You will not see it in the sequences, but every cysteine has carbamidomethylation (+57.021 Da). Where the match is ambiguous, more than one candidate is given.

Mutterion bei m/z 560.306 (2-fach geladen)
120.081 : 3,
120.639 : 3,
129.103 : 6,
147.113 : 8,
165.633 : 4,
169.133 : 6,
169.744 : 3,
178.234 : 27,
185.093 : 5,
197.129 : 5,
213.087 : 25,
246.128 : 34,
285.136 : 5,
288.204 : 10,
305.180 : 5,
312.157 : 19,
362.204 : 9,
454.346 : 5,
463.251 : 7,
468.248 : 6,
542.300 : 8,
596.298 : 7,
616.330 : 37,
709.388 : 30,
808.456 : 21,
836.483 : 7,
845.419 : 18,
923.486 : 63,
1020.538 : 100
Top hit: VPDVIQYGTK
Probability correct: 99%
Mods: none
Formula: C51H82N12O16
Backbone bonds with an ion: 8 of 9
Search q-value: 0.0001
Explained peaks: 1020.54 y9; 923.49 y8; 709.39 y6; 213.09 int PD; 808.46 y7; 312.16 b3; 147.11 y1; 596.30 y5; 129.10 y1-H2O; 169.13 a2; 468.25 y4; 197.13 b2; 185.09 int PD-CO; 305.18 y3

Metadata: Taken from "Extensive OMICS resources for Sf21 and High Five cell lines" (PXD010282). The study covers Spodoptera frugiperda and Trichoplusia ni. Sample conditions: strain: High Five; material: cells; extract: tryptic peptides, high pH reversed-phase prefractionated; method: MaxQuant Andromeda peak list, HCD FTMS. Enzymatic digestion was performed using trypsin. Charge deconvolution was applied to those fragments whose charge was readable.